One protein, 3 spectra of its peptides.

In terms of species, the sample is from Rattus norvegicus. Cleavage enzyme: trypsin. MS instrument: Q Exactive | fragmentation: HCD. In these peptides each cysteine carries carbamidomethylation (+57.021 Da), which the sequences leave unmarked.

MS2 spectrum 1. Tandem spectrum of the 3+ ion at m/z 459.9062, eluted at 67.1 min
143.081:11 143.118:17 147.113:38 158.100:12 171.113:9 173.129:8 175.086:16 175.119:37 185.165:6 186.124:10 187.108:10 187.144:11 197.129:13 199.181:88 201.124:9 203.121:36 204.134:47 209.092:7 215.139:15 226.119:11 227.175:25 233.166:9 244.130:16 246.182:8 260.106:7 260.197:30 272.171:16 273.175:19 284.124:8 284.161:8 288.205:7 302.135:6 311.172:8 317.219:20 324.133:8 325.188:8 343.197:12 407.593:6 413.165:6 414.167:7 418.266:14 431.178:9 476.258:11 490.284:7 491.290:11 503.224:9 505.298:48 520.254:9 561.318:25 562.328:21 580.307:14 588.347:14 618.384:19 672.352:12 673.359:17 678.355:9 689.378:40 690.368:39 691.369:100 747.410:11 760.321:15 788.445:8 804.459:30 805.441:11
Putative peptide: DKVCQELSTLGK
Reliability: 0.99
Fragment annotation: 147.113 is y1; 186.124 is y2-H2O; 187.108 is y2-NH3; 201.124 is y4-NH3 2+; 204.134 is y2; 226.119 is b2-H2O; 244.130 is b2; 317.219 is y3; 325.188 is b3-H2O; 343.197 is b3; 418.266 is y4; 503.224 is b4; 505.298 is y5; 618.384 is y6; 760.321 is b6

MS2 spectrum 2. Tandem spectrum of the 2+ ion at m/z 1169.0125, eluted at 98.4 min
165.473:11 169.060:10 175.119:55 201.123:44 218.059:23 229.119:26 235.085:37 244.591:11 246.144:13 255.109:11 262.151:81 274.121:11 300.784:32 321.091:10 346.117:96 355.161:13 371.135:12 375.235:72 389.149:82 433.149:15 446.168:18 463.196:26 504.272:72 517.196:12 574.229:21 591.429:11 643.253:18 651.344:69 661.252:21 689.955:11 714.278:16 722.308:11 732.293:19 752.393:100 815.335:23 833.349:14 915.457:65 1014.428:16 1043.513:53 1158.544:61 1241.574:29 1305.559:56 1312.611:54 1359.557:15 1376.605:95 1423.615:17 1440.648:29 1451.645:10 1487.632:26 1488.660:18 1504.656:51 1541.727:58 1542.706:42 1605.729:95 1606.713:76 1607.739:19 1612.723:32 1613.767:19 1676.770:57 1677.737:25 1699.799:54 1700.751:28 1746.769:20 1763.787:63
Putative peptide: DLCGQSATQAM(ox)DQYTFELSR
Reliability: 0.99
Fragment annotation: 175.119 is y1; 201.123 is a2; 218.059 is internal CG; 229.119 is b2; 262.151 is y2; 274.121 is internal LC; 346.117 is internal CGQ; 371.135 is b3-H2O; 375.235 is y3; 389.149 is b3; 433.149 is internal CGQS; 446.168 is b4; 504.272 is y4; 574.229 is b5; 643.253 is b6-H2O; 651.344 is y5; 661.252 is b6; 714.278 is b7-H2O; 732.293 is b7; 752.393 is y6; 815.335 is b8-H2O; 833.349 is b8; 915.457 is y7; 1014.428 is b10-H2O; 1043.513 is y8; 1158.544 is y9; 1241.574 is y10-CH4SO; 1305.559 is y10; 1312.611 is y11-CH4SO; 1376.605 is y11; 1487.632 is y12-NH3; 1504.656 is y12; 1541.727 is y13-CH4SO; 1605.729 is y13; 1676.770 is y14; 1699.799 is y15-CH4SO; 1746.769 is y15-NH3; 1763.787 is y15

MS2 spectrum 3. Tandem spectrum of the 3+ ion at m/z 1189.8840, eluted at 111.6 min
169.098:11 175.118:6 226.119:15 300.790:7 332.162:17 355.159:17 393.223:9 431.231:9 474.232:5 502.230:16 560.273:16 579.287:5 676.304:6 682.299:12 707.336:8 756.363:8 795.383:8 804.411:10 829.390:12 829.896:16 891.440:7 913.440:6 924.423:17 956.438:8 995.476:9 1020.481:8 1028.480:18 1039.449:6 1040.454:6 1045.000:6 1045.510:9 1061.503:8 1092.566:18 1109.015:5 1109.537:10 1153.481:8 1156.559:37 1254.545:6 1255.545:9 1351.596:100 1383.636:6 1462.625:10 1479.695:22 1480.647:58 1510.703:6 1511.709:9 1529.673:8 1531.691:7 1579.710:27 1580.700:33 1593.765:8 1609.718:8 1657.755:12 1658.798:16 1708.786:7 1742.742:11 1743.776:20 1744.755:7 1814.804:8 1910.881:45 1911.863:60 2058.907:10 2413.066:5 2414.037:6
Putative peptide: KLCM(ox)AALSHQPQEFPAYVEPTNDEICEAFR
Reliability: 0.99
Fragment annotation: 169.098 is internal PA; 175.118 is y1; 226.119 is internal QP; 332.162 is internal PAY; 355.159 is internal PQE; 393.223 is y3; 431.231 is internal PAYV; 502.230 is internal PQEF; 560.273 is internal PAYVE; 676.304 is y11 2+; 682.299 is y5; 795.383 is y6; 804.411 is b7; 829.390 is b14 2+; 829.896 is b14 2+ isotope; 891.440 is b8; 913.440 is b16 2+; 924.423 is y7; 1020.481 is y17-H2O 2+; 1039.449 is y8; 1040.454 is y8 isotope; 1092.566 is b10-CH4SO; 1109.015 is b19 2+; 1153.481 is y9; 1156.559 is b10; 1254.545 is y10; 1255.545 is y10 isotope; 1351.596 is y11; 1462.625 is y12-H2O; 1480.647 is y12; 1510.703 is b13; 1511.709 is b13 isotope; 1579.710 is y13; 1580.700 is y13 isotope; 1657.755 is b14; 1742.742 is y14; 1910.881 is y16

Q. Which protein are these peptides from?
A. Vitamin D-binding protein (Gc, P04276).

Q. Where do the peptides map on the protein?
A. DKVCQELSTLGK (26-37), KLCMAALSHQPQEFPAYVEPTNDEICEAFR (120-149), DLCGQSATQAMDQYTFELSR (333-352).

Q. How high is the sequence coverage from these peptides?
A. 62 of 476 residues (13%).